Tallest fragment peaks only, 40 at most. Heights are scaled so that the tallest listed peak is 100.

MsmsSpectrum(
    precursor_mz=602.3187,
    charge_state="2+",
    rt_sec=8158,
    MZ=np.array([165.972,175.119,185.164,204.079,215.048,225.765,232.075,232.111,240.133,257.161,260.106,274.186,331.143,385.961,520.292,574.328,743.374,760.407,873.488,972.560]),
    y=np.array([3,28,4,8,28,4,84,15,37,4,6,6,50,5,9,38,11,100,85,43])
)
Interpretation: AC(+57.02)VLWNSVVR [0.99]
Modifications: carbamidomethylation on C2
Theoretical neutral mass: 1202.6230 Da
Precursor error: -0.1 ppm
Matched intensity: 84%
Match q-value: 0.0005
Observed mass: 1202.623 Da
Peptide ends: one end was not made by the enzyme
Ions assigned: 175.119 [y1], 274.186 [y2], 574.328 [y5], 760.407 [y6], 873.488 [y7], 972.560 [y8], 232.075 [b2], 331.143 [b3], 257.161 [y2-NH3], 743.374 [y6-NH3], 204.079 [a2], 232.111 [int(C(+57.02)V-CO)], 260.106 [int(C(+57.02)V)]

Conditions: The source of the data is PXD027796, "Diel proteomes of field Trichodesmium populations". The digest was prepared with trypsin. What were the spectra measured on? Q Exactive HF.